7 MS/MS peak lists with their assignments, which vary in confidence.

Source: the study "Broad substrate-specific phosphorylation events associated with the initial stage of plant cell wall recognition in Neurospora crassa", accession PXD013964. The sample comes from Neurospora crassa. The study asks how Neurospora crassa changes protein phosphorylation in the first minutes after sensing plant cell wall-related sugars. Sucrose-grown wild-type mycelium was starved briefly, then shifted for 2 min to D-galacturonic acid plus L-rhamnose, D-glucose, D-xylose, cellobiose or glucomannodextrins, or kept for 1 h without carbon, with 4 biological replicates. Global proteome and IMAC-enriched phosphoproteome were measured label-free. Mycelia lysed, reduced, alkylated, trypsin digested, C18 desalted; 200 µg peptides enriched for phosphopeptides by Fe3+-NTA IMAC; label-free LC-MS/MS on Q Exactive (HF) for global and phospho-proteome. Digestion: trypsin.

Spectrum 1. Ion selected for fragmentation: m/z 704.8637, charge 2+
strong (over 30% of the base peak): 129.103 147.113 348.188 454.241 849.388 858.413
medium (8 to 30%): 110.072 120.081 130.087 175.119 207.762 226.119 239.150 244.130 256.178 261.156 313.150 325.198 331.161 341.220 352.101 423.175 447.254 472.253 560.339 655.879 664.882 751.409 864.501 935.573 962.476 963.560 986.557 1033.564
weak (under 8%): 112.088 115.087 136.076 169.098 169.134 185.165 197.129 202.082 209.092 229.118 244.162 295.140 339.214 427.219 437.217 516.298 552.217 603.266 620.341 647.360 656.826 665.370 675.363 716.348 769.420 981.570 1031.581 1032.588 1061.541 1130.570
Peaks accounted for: 112.09 is Imm-R-NH3, 129.10 is y1-H2O, 130.09 is y1-NH3, 147.11 is y1, 202.08 is int. SN, 229.12 is int. LD, 239.15 is b2-NH3, 244.13 is y2-NH3, 256.18 is b2, 261.16 is y2, 325.20 is b3-H3PO4, 331.16 is y3-NH3, 348.19 is y3, 423.18 is b3, 427.22 is int. PTLD, 447.25 is y4, 560.34 is y5, 603.27 is b5-H2O, 655.88 is p-H3PO4++, 675.36 is y6, 716.35 is b6-H2O, 751.41 is b7-H3PO4, 849.39 is b7, 864.50 is b8-H3PO4, 962.48 is b8, 963.56 is b9-H3PO4, 986.56 is y9, 1061.54 is b9, 1130.57 is b10-H2O
Best match: VRS(ph)PTLDLVSNK (0.99)
PTMs: phosphorylation on S3; Residues whose order the peaks leave open: V1-R2, P4-L6

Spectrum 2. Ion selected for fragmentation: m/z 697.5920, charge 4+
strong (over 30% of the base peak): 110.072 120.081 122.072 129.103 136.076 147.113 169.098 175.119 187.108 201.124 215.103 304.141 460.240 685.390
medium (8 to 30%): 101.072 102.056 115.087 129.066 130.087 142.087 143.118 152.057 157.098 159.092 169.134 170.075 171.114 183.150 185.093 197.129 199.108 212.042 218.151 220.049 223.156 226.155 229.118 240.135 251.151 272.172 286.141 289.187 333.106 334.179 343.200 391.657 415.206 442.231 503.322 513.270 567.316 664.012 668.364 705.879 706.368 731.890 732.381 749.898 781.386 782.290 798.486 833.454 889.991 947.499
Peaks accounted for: 101.07 is Imm-Q, 102.06 is Imm-E, 110.07 is Imm-H, 129.10 is y1-H2O, 130.09 is y1-NH3, 147.11 is y1, 286.14 is int. PTS, 304.14 is b3-H3PO4, 343.20 is y6++, 442.23 is y4-H2O, 460.24 is y4, 668.36 is y6-NH3, 685.39 is y6, 749.90 is y14++, 798.49 is y7
Best match: S(ph)PHLAAQNGHPVPTSSAEQLPKPSEK (0.60) / other (0.40)

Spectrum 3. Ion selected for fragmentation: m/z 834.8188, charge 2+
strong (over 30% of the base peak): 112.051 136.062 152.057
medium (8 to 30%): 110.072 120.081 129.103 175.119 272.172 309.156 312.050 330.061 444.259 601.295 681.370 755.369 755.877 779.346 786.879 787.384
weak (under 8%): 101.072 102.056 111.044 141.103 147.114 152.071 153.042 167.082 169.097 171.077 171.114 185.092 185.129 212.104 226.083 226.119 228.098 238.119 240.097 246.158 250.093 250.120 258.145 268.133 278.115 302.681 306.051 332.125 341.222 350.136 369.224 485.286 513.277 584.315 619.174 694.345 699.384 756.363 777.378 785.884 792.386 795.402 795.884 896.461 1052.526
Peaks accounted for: 120.08 is Imm-F, 175.12 is y1, 246.16 is y2, 332.13 is b3-H2O, 350.14 is b3, 444.26 is y4, 513.28 is y5-H3PO4, 584.32 is y6-H3PO4, 681.37 is y7-H3PO4, 779.35 is y7, 795.40 is y8-H3PO4, 896.46 is y9-H3PO4
Best match: DSFAS(ph)STNPAS(ph)PTAR (0.70) / DSFASS(ph)TNPAS(ph)PTAR (0.25)
Positional isomers that this scan does not fully resolve.

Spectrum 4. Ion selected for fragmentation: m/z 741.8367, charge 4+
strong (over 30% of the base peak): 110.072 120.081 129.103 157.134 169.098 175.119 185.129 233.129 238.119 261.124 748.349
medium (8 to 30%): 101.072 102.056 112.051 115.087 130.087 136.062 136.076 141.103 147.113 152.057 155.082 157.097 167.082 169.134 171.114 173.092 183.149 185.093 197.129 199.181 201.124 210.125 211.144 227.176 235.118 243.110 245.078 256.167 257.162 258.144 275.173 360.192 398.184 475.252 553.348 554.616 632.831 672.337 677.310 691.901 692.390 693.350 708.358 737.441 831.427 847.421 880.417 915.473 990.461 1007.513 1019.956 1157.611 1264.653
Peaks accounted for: 110.07 is Imm-H, 136.08 is Imm-Y, 175.12 is y1, 553.35 is y5, 632.83 is y12-H3PO4++, 737.44 is y7, 831.43 is y15-H3PO4++, 880.42 is y15++, 915.47 is y17-H3PO4++, 1007.51 is y19-H3PO4++, 1264.65 is y12-H3PO4
Best match: ASS(ph)PAPYVPSPAPYHPHSHS(ph)PSPAPLR (0.35) / AS(ph)SPAPYVPSPAPYHPHSHS(ph)PSPAPLR (0.15) / ASS(ph)PAPYVPSPAPYHPHS(ph)HSPSPAPLR (0.10) / ASSPAPYVPS(ph)PAPYHPHSHS(ph)PSPAPLR (0.10) / other (0.30)
Positional isomers that this scan does not fully resolve.

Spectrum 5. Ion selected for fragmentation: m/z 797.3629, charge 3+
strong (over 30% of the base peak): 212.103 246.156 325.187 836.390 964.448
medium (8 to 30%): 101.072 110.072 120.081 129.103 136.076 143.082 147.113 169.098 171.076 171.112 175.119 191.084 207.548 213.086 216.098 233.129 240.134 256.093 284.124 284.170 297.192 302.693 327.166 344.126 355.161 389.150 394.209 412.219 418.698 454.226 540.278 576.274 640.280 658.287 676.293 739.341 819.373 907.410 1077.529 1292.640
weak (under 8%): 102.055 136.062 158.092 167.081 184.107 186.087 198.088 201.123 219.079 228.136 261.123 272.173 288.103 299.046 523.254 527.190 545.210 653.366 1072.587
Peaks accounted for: 101.07 is Imm-Q, 136.08 is Imm-Y, 158.09 is y1-NH3, 169.10 is int. AP, 171.11 is int. LG, 175.12 is y1, 184.11 is int. PN-CO, 191.08 is a2, 201.12 is int. IS, 212.10 is int. PN, 216.10 is y4-NH3++, 219.08 is b2, 228.14 is int. NI, 233.13 is int. PY-CO, 246.16 is y2, 261.12 is int. PY, 288.10 is b3-H2O, 325.19 is int. IPN, 389.15 is b4-H2O, 412.22 is int. PNIS, 418.70 is y8++, 540.28 is int. PNISQ, 576.27 is y6, 653.37 is int. PNISQL, 676.29 is b7-H3PO4, 739.34 is y7, 819.37 is y8-NH3, 836.39 is y8, 964.45 is y10, 1077.53 is y11, 1292.64 is y13
Best match: SMSTSS(ph)IPNISQLGAPYGASDAR (0.35) / SMS(ph)TSSIPNISQLGAPYGASDAR (0.25) / SMSTS(ph)SIPNISQLGAPYGASDAR (0.15) / SMST(ph)SSIPNISQLGAPYGASDAR (0.10) / other (0.15)
Positional isomers that this scan does not fully resolve.

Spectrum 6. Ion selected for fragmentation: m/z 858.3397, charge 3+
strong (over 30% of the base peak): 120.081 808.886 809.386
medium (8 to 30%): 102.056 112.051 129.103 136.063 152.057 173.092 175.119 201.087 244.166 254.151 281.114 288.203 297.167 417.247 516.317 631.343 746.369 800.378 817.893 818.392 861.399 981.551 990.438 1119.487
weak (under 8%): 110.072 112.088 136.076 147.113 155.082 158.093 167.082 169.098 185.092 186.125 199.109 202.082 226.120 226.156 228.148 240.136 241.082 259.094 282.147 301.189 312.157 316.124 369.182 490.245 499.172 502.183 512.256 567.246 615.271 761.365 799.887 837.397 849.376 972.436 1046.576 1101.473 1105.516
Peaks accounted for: 102.06 is Imm-E, 112.09 is Imm-R-NH3, 158.09 is y1-NH3, 173.09 is a2, 175.12 is y1, 201.09 is b2, 288.20 is y2, 316.12 is int. SNN, 417.25 is y3, 516.32 is y4, 615.27 is b6, 631.34 is y5, 746.37 is y6, 861.40 is y7, 972.44 is y8-H2O, 990.44 is y8, 1101.47 is y9-H2O, 1119.49 is y9
Best match: AESNNVEEDDAS(ph)LEEDDDVELR (0.95)
PTMs: phosphorylation on S12; Residues whose order the peaks leave open: A1-E2, S3-V6, E7-L13

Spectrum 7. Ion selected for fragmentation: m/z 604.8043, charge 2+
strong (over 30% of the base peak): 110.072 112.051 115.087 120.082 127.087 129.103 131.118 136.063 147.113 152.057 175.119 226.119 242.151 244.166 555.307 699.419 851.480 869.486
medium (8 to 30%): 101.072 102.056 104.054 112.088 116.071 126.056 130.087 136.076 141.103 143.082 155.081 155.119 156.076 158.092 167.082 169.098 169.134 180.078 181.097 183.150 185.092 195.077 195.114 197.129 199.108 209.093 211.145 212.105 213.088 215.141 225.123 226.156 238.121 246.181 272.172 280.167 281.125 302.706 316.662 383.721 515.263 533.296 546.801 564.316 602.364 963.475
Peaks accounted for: 101.07 is Imm-Q, 112.09 is Imm-R-NH3, 158.09 is y1-NH3, 175.12 is y1, 225.12 is b2-NH3, 242.15 is b2, 602.36 is y5, 699.42 is y6, 869.49 is y8-H3PO4
Best match: LQS(ph)TPSQIVR (0.50) / LQST(ph)PSQIVR (0.40)
Positional isomers that this scan does not fully resolve.